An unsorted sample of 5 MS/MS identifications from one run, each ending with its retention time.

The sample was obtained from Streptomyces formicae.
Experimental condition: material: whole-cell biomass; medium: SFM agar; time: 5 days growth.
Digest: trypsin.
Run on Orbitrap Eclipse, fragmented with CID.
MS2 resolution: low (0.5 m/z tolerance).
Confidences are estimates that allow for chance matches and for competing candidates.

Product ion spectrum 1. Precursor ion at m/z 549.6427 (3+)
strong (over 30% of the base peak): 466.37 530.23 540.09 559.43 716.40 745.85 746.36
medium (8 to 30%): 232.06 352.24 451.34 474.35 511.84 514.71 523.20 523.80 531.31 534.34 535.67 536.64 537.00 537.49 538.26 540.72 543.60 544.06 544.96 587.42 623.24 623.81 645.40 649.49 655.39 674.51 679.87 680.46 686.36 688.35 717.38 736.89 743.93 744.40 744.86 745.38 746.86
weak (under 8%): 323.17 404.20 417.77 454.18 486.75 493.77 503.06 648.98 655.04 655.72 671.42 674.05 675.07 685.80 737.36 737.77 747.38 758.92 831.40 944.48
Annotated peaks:
530.23: y4
645.40: y5
323.17: y5(2+)
716.40: y6
831.40: y7
944.48: y8
537.49: y9(2+)
352.24: b3(2+)
466.37: b5(2+)
559.43: b7(2+)
623.24: b8(2+)
679.87: b9(2+)
736.89: b10(2+)
686.36: b3-NH3
544.06: precursor-H2O(3+)
531.31: y4 iso1
717.38: y6 iso1
Candidate peptides: {"[TMTpro]-RLELDADQLNR": "99%"}
Retention time: 59.1 min

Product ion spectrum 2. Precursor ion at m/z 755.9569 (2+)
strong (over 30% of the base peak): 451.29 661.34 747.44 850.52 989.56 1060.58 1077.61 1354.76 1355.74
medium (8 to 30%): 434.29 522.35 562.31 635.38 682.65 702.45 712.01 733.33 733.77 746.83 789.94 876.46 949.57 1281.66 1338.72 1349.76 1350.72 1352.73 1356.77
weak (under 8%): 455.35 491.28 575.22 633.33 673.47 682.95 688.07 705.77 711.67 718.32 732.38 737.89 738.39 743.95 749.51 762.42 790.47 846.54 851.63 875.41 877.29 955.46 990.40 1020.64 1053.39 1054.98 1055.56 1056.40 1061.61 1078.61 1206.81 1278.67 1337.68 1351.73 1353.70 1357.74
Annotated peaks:
451.29: y1
522.35: y2
635.38: y3
749.51: y4
850.52: y5
949.57: y6
1020.64: y7
1077.61: y8
434.29: b1
491.28: b2
562.31: b3
661.34: b4
762.42: b5
876.46: b6
989.56: b7
1060.58: b8
732.38: y4-NH3
633.33: a4
746.83: precursor-H2O(2+)
851.63: y5 iso1
877.29: b6 iso1
990.40: b7 iso1
1061.61: b8 iso1
1078.61: y8 iso1
Candidate peptides: {"[TMTpro]-EGAVTNLAK[TMTpro]": "99%"}
Retention time: 56.9 min

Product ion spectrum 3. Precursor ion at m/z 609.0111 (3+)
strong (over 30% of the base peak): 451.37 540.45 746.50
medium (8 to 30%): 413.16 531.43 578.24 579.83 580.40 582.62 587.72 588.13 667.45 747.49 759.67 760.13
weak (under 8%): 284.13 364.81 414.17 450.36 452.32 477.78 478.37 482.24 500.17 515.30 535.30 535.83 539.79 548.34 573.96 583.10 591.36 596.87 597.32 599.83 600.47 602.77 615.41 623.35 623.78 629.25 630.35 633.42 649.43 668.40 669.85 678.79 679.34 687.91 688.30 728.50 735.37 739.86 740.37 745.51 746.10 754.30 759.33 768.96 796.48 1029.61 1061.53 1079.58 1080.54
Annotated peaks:
451.37: y1
580.40: y2
667.45: y3
796.48: y4
1079.58: y7
540.45: y7(2+)
596.87: y8(2+)
633.42: b4
746.50: b5
1029.61: b8
515.30: b8(2+)
579.83: b9(2+)
623.35: b10(2+)
1061.53: y7-H2O
531.43: y7-H2O(2+)
588.13: y8-H2O(2+)
615.41: b4-H2O
728.50: b5-H2O
413.16: b6-H2O(2+)
452.32: y1 iso1
668.40: y3 iso1
747.49: b5 iso1
1080.54: y7 iso1
Candidate peptides: {"[TMTpro]-GALSIPGEESEK[TMTpro]": "99%"}
Retention time: 65.9 min

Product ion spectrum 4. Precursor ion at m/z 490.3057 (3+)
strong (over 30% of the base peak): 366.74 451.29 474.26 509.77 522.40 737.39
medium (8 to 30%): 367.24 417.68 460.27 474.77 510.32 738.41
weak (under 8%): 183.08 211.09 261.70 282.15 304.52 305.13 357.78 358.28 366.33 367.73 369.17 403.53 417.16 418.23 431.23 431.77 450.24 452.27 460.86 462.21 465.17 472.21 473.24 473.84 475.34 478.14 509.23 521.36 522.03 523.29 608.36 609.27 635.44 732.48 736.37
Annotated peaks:
451.29: y1
522.40: y2
635.44: y3
732.48: y4
366.74: y4(2+)
431.23: y5(2+)
509.23: b2
608.36: b3
737.39: b4
369.17: b4(2+)
417.68: b5(2+)
474.26: b6(2+)
509.77: b7(2+)
452.27: y1 iso1
523.29: y2 iso1
609.27: b3 iso1
738.41: b4 iso1
Candidate peptides: {"[TMTpro]-GFVEPIAK[TMTpro]": "99%"}
Retention time: 70.8 min

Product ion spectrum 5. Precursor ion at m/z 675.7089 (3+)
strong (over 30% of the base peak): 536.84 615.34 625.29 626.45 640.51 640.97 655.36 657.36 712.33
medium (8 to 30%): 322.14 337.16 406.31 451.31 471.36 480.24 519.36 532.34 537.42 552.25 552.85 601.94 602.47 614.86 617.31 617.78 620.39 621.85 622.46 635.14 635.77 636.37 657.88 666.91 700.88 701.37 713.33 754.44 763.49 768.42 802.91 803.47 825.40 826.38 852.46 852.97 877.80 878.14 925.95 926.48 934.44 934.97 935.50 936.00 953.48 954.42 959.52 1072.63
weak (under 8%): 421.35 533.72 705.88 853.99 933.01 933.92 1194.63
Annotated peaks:
322.14: y2
421.35: y3
625.29: y5
712.33: y6
825.40: y7
953.48: y8
533.72: y9(2+)
1194.63: y10
626.45: y11(2+)
406.31: b1
519.36: b2
620.39: b3
959.52: b7
1072.63: b8
536.84: b8(2+)
657.36: b10(2+)
700.88: b11(2+)
802.91: b13(2+)
852.46: b14(2+)
925.95: b15(2+)
602.47: b3-H2O
713.33: y6 iso1
826.38: y7 iso1
954.42: y8 iso1
Candidate peptides: {"[TMTpro]-TLTGPGQLQLSGM[Oxidation]VFR": "99%"}
Retention time: 78.2 min